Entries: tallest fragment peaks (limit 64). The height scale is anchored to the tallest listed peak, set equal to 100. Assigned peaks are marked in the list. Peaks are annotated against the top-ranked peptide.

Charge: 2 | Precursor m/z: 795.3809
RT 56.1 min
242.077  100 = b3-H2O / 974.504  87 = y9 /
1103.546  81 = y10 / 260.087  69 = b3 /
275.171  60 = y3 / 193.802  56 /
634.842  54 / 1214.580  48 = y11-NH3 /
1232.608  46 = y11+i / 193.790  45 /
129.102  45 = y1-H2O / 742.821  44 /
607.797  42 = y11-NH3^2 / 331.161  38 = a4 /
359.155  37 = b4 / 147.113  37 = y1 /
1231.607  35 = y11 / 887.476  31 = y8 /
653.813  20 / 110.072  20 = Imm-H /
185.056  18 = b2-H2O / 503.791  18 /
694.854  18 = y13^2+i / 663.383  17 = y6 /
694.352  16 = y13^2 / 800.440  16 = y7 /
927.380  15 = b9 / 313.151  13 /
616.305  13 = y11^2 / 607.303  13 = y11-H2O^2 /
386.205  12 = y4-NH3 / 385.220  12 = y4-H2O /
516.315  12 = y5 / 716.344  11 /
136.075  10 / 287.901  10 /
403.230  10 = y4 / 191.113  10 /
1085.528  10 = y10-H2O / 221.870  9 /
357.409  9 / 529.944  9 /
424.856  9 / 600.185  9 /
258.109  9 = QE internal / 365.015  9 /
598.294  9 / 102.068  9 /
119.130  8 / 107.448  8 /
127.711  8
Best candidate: DSGVQESSHFLQGAK
Match confidence: very strong, 99%
Modified residues: none
Elemental formula: C67H104N20O25
Calculated monoisotopic mass: 1588.7481 Da
Cleavages seen: 12 of 14
Source protein: Coagulation factor VIII (F8, P00451)
Protein positions: 1444-1458
Species: Homo sapiens
Precursor neutral mass: 1588.747 Da
Order not shown by the fragments: D1-S2, G13-A14

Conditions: The sample originates from Homo sapiens. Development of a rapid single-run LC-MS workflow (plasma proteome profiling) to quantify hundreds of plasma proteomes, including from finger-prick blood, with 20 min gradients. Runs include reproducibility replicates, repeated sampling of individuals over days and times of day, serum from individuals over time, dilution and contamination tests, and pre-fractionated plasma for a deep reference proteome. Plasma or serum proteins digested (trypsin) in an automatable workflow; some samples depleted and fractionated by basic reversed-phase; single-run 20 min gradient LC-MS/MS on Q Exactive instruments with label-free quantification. Proteins were proteolysed with trypsin. The fragmentation method was HCD.